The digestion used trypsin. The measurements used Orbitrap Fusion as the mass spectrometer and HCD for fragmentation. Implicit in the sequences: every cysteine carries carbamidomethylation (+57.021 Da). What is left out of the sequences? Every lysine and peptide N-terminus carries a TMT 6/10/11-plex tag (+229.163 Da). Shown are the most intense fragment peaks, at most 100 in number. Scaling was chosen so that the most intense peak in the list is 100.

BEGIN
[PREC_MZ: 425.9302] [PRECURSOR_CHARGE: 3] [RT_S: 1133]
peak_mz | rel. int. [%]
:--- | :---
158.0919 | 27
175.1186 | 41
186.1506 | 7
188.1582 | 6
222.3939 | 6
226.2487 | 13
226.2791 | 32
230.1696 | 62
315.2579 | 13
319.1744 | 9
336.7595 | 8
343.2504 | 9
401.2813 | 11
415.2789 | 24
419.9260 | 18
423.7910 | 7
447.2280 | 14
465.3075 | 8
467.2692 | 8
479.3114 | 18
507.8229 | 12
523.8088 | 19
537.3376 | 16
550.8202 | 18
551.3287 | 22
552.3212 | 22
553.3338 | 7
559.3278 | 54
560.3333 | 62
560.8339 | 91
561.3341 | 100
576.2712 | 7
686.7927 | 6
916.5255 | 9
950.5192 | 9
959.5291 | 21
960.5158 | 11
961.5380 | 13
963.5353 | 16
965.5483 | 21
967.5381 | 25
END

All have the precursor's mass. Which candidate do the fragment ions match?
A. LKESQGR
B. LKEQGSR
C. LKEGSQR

Answer B: LKEQGSR. Matching the b and y ions to the spectrum gives 7 for A, 10 for B and 7 for C.

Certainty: secure
Fragment matches: intact tag (230.1696), y1 (175.1186), y1-NH3 (158.0919), b3(2+) (415.2789), b6(2+) (551.3287), parent-H2O(3+) (419.9260), b4(2+) (479.3114), y4 (447.2280), a1 (315.2579), b5(2+) (507.8229), b1 (343.2504), y3 (319.1744), y6(2+) (467.2692), y5 (576.2712)